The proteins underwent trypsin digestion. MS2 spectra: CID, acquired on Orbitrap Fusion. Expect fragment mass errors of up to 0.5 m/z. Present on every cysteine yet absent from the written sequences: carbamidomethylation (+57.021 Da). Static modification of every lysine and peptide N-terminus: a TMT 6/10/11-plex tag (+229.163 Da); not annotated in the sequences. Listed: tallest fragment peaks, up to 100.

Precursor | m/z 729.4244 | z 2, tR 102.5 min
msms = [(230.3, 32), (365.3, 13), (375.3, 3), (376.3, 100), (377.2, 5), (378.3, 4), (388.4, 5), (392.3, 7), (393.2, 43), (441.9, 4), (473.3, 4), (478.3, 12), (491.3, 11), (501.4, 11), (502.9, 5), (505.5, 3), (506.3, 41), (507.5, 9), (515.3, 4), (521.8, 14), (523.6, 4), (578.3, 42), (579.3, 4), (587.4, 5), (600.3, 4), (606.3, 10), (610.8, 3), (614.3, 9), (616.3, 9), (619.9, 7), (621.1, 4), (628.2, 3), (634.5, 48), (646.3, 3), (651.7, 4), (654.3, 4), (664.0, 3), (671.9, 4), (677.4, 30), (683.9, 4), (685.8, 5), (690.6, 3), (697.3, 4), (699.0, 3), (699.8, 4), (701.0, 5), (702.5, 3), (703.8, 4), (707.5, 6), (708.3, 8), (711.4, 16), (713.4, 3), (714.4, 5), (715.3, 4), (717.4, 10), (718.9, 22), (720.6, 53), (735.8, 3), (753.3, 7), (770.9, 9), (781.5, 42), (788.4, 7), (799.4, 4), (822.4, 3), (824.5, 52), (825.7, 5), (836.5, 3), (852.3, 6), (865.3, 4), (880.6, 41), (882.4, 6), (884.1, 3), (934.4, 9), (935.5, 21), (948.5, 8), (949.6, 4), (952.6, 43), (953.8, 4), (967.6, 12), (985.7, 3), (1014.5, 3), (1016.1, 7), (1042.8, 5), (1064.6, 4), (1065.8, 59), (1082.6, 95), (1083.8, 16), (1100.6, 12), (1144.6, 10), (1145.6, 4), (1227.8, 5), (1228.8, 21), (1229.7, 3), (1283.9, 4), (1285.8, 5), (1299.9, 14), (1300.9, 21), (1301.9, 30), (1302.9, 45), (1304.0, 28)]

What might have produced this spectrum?
YIQFVSDK
P(correct): 99%

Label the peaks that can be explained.
376.3 [y1] | 491.3 [y2] | 578.3 [y3] | 677.4 [y4] | 824.5 [y5] | 952.6 [y6] | 1065.8 [y7] | 393.2 [b1] | 506.3 [b2] | 634.5 [b3] | 781.5 [b4] | 880.6 [b5] | 967.6 [b6] | 1082.6 [b7] | 473.3 [y2-H2O] | 935.5 [y6-NH3] | 616.3 [b3-H2O] | 1064.6 [b7-H2O] | 365.3 [a1] | 478.3 [a2] | 606.3 [a3] | 720.6 [precursor-H2O++] | 377.2 [y1 isotope] | 507.5 [b2 isotope] | 579.3 [y3 isotope] | 1083.8 [b7 isotope]

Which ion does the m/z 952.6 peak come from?
m/z 952.6 corresponds to y6, i.e. the last 6 residues (QFVSDK), charge 1+.

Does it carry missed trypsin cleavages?
No, none.

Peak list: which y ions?
y1, y2, y3, y4, y5, y6 and y7.

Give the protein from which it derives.
Glutamate--cysteine ligase (PAPYR_11497, A0ABQ8U3M7), residues 112 to 119.